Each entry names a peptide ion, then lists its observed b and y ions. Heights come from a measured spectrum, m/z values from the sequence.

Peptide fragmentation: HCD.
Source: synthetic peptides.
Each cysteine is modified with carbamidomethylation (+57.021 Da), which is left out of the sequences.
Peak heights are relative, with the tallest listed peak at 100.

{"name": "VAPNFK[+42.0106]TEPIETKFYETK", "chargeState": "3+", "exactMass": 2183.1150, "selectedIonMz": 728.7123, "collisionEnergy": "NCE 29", "mass": [147.113,171.113,248.160,377.203,458.742,523.264,529.277,540.266,628.332,687.335,692.853,743.377,815.430,828.430,901.964,916.477,958.986,1007.512,1043.031,1045.520,1255.657,1384.699,1485.747], "relInt": [21,36,93,14,21,14,39,29,100,46,11,39,14,39,54,39,39,79,4,54,61,11,14], "label": ["y1","b2","y2","y3","y7^2+","y8^2+","b5","y4","y10^2+","y5","y11^2+","y12^2+","y6","y13^2+","y14^2+","y7","y15^2+","y16^2+","y17^2+","y8","y10","y11","y12"]}

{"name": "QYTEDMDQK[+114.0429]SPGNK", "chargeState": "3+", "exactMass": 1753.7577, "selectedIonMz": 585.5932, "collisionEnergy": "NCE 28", "mass": [147.113,261.156,292.129,318.177,372.704,415.230,436.733,502.262,559.767,617.280,681.801,732.325,744.400,987.485,1011.372], "relInt": [16,15,9,13,14,100,12,77,18,29,23,47,30,17,12], "label": ["y1","y2","b2","y3","y6^2+","y4","y7^2+","y5","y9^2+","y10^2+","y11^2+","y12^2+","y6","y8","b8"]}

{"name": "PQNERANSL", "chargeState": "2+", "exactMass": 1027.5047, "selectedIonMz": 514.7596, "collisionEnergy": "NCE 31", "mass": [132.102,219.134,226.119,405.696,449.212,689.358,803.401,810.385,897.417,931.459], "relInt": [7,15,31,15,12,8,100,14,8,79], "label": ["y1","y2","b2","b7^2+","b8^2+","y6","y7","b7","b8","y8"]}

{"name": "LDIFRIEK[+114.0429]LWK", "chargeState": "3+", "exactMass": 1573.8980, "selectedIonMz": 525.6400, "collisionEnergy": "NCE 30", "mass": [147.113,229.118,333.192,446.276,543.825,617.359,645.372,673.901,688.414,731.414,817.457,1129.636], "relInt": [4,13,7,1,3,29,2,70,3,100,1,4], "label": ["y1","b2","y2","y3","y7^2+","y8^2+","b5","y9^2+","y4","y10^2+","y5","b8"]}

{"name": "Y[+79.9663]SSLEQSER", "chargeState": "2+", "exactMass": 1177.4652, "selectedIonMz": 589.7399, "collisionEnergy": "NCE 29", "mass": [175.119,304.162,331.069,381.193,391.194,418.101,424.709,468.225,519.252,531.185,648.295,660.228,761.379,788.286,848.411,935.443], "relInt": [14,8,36,2,38,28,2,2,61,2,100,3,50,2,98,19], "label": ["y1","y2","b2","y6^2+","y3","b3","y7^2+","y8^2+","y4","b4","y5","b5","y6","b6","y7","y8"]}

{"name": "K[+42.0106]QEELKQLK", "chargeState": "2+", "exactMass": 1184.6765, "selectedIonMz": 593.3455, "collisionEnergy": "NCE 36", "mass": [147.113,260.197,299.171,388.255,428.214,516.350,557.257,629.434,670.341,758.477,887.520,926.494,1015.578], "relInt": [39,20,100,20,23,24,15,20,13,20,59,12,13], "label": ["y1","y2","b2","y3","b3","y4","b4","y5","b5","y6","y7","b7","y8"]}

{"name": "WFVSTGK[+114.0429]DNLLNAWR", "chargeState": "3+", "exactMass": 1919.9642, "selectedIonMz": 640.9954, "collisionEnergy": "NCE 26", "mass": [175.119,330.185,334.155,361.198,432.235,433.223,520.255,546.278,621.303,622.331,631.812,650.841,659.362,688.354,701.365,744.881,745.375,772.446,794.416,867.950,886.489,1001.516,1149.532,1262.616], "relInt": [6,3,46,9,12,12,2,44,1,4,6,16,46,4,18,53,36,11,100,29,8,12,2,2], "label": ["y1","y5^2+","b2","y2","y3","b3","b4","y4","b5","y9^2+","b10^2+","y10^2+","y5","b11^2+","y11^2+","y12^2+","b12^2+","y6","y13^2+","y14^2+","y7","y8","b9","b10"]}

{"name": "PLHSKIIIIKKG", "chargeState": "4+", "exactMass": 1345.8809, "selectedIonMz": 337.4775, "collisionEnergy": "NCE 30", "mass": [174.605,204.134,211.144,223.160,279.702,282.169,332.229,336.244,338.711,348.203,379.589,395.253,417.283,435.235,445.313,451.795,500.350,558.397,563.330,671.481,676.414,784.565,789.498], "relInt": [8,100,11,13,6,14,84,8,25,22,9,24,7,7,46,3,3,27,23,8,23,3,9], "label": ["b3^2+","y2","b2","y4^2+","y5^2+","b5^2+","y3","y6^2+","b6^2+","b3","y10^3+","b7^2+","y11^3+","b4","y4","b8^2+","y9^2+","y5","b5","y6","b6","y7","b7"]}

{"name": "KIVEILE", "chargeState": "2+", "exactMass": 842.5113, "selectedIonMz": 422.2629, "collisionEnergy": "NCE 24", "mass": [148.060,242.186,261.145,341.255,348.736,374.229,470.297,503.271,583.381,696.465], "relInt": [100,2,33,6,2,2,11,2,86,57], "label": ["y1","b2","y2","b3","b6^2+","y3","b4","y4","b5","b6"]}

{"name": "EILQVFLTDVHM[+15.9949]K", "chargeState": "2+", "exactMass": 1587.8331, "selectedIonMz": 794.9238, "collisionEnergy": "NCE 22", "mass": [243.134,294.148,356.218,431.207,484.277,530.276,583.345,617.318,645.302,673.860,730.413,746.350,843.497,859.434,1006.503,1105.571,1233.630], "relInt": [25,25,12,25,38,25,50,25,25,88,25,50,12,38,100,38,25], "label": ["b2","y2","b3","y3","b4","y4","b5","y10^2+","y5","y11^2+","b6","y6","b7","y7","y8","y9","y10"]}

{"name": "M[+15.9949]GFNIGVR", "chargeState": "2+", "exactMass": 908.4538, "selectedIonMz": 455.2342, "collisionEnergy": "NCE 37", "mass": [175.119,205.064,274.187,331.209,352.133,444.293,466.175,558.336,705.404,762.426], "relInt": [58,31,11,90,16,46,3,100,32,47], "label": ["y1","b2","y2","y3","b3","y4","b4","y5","y6","y7"]}

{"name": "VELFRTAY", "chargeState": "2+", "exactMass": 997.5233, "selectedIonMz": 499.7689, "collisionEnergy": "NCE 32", "mass": [182.081,229.118,253.118,342.202,385.713,510.267,645.372,657.336,746.420,770.420,817.457,899.462], "relInt": [8,36,1,2,2,8,1,36,2,100,4,40], "label": ["y1","b2","y2","b3","y6^2+","y4","b5","y5","b6","y6","b7","y7"]}

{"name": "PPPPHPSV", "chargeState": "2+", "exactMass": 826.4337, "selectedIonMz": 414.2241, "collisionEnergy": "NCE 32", "mass": [118.086,195.113,205.118,263.642,292.166,302.171,317.171,355.685,365.698,389.218,439.230,526.277,536.283,633.336,730.388], "relInt": [5,20,15,9,2,69,9,8,30,3,10,45,17,100,41], "label": ["y1","b2","y2","b5^2+","b3","y3","y6^2+","b7^2+","y7^2+","b4","y4","b5","y5","y6","y7"]}